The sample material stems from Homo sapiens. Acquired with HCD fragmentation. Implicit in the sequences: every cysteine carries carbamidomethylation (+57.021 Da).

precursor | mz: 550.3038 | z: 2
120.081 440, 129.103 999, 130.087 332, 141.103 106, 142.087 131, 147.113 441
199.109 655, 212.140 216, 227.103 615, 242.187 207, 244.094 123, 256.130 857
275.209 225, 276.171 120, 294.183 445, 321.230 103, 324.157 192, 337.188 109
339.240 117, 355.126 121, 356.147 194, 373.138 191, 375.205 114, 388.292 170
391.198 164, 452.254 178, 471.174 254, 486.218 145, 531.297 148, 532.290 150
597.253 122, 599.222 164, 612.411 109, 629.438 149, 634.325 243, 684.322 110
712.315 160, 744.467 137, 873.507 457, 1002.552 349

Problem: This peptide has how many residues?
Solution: It has 9 residues.

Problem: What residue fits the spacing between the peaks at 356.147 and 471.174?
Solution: Here the gap is 115.027, a match for aspartate (D) with its residue mass of 115.027.

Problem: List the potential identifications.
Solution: PEEDQILKK (0.99)

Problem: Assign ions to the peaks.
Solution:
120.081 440 ?, 129.103 999 y1-H2O, 130.087 332 y1-NH3, 141.103 106 ?, 142.087 131 ?, 147.113 441 y1
199.109 655 a2, 212.140 216 ?, 227.103 615 b2, 242.187 207 internal-LK, 244.094 123 internal-DQ, 256.130 857 ?
275.209 225 y2, 276.171 120 ?, 294.183 445 ?, 321.230 103 ?, 324.157 192 ?, 337.188 109 ?
339.240 117 ?, 355.126 121 internal-EDQ-H2O, 356.147 194 b3, 373.138 191 internal-EDQ, 375.205 114 ?, 388.292 170 y3
391.198 164 ?, 452.254 178 ?, 471.174 254 b4, 486.218 145 internal-EDQI, 531.297 148 ?, 532.290 150 ?
597.253 122 ?, 599.222 164 ?, 612.411 109 y5-NH3, 629.438 149 y5, 634.325 243 ?, 684.322 110 a6
712.315 160 b6, 744.467 137 y6, 873.507 457 y7, 1002.552 349 y8

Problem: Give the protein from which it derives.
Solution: Tyrosine-protein kinase BTK (BTK, Q06187), residues 192 to 200.

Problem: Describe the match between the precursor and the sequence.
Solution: The error is +0.9 ppm, given a calculated m/z of 550.3033.